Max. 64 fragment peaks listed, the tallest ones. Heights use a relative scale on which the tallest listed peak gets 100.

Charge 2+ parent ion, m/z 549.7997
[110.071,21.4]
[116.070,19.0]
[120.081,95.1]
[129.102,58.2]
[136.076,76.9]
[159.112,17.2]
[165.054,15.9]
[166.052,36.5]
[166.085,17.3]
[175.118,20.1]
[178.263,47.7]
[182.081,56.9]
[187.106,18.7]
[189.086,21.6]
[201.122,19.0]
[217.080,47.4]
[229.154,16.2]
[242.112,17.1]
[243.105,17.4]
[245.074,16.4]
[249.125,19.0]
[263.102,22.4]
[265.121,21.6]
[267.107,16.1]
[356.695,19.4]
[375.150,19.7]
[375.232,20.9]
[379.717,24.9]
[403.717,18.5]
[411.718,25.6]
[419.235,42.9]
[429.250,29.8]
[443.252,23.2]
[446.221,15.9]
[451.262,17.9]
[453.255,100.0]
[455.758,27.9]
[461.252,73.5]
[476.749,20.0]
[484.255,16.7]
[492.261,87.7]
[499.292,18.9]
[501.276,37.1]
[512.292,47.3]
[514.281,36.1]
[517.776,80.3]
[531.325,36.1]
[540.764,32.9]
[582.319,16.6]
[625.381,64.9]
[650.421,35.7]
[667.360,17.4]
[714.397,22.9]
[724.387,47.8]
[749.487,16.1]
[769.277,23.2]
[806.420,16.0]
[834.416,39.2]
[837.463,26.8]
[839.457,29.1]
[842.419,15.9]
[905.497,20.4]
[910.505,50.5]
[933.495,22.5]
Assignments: 110.071 (Imm-H) | 189.086 (b2+) | 242.112 (b3-H2O+) | 375.150 (b4+) | 375.232 (y3+) | 455.758 (y8++) | 484.255 (b9++) | 512.292 (y4+) | 625.381 (y5+) | 839.457 (y7+) | 910.505 (y8+)
Candidate sequences:
* STADVLHSRI (confident)
Modifications: none; Theoretical neutral mass: 1097.5829 Da; Mass error: +1.8 ppm; Explained intensity: 16%; Bond coverage: 7 of 9; From protein: Intermembrane lipid transfer protein VPS13C (VPS13C, Q709C8); Residues: 2697-2706; Taxon: Homo sapiens; Observed mass: 1097.585 Da; Order not shown by the fragments: S1-T2, S8-R9

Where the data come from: In terms of species, the sample is from Homo sapiens. Recorded for this sample: clinical group: acute myeloid leukemia; extract: HLA-bound peptides (immunoprecipitation). No protease digestion was performed before the peptides were measured. The experiment used HCD for fragmentation.